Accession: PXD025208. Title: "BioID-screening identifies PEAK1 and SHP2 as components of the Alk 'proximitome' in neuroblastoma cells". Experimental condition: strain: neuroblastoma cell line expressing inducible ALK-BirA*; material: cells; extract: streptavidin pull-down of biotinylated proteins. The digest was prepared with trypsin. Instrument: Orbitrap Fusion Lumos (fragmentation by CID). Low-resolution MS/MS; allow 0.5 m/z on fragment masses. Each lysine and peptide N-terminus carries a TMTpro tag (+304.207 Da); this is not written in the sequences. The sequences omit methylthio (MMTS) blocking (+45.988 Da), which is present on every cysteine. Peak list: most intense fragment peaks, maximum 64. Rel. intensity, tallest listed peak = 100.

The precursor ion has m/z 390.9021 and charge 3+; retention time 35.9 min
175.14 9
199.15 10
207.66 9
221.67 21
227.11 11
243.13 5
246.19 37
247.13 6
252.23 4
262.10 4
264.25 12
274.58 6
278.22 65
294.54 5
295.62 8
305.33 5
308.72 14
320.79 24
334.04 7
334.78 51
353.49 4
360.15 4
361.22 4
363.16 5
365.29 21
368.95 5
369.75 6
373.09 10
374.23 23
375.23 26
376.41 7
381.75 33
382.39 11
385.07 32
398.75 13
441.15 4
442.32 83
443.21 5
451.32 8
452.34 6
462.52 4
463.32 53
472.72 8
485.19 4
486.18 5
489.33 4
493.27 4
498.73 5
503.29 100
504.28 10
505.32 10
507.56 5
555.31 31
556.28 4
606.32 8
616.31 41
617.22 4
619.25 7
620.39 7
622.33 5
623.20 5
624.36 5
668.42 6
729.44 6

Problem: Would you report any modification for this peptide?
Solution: None.

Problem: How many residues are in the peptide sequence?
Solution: Residue count: 7.

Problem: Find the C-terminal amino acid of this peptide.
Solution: That is arginine (R).

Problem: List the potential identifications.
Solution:
1) HLLQEAR (0.99)

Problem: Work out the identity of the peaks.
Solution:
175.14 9 y1
199.15 10 n/a
207.66 9 n/a
221.67 21 b1++
227.11 11 n/a
243.13 5 n/a
246.19 37 y2
247.13 6 n/a
252.23 4 y4++
262.10 4 n/a
264.25 12 n/a
274.58 6 n/a
278.22 65 b2++
294.54 5 n/a
295.62 8 n/a
305.33 5 n/a
308.72 14 y5++
320.79 24 n/a
334.04 7 n/a
334.78 51 b3++
353.49 4 n/a
360.15 4 n/a
361.22 4 n/a
363.16 5 n/a
365.29 21 y6++
368.95 5 n/a
369.75 6 n/a
373.09 10 n/a
374.23 23 n/a
375.23 26 y3
376.41 7 y3 M+1
381.75 33 n/a
382.39 11 n/a
385.07 32 prec-H2O+++
398.75 13 b4++
441.15 4 n/a
442.32 83 b1
443.21 5 b1 M+1
451.32 8 n/a
452.34 6 n/a
462.52 4 n/a
463.32 53 b5++
472.72 8 n/a
485.19 4 n/a
486.18 5 n/a
489.33 4 n/a
493.27 4 n/a
498.73 5 n/a
503.29 100 y4
504.28 10 y4 M+1
505.32 10 n/a
507.56 5 n/a
555.31 31 b2
556.28 4 b2 M+1
606.32 8 n/a
616.31 41 y5
617.22 4 y5 M+1
619.25 7 n/a
620.39 7 n/a
622.33 5 n/a
623.20 5 n/a
624.36 5 n/a
668.42 6 b3
729.44 6 y6

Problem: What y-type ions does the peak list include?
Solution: y1, y2, y3, y4, y5 and y6.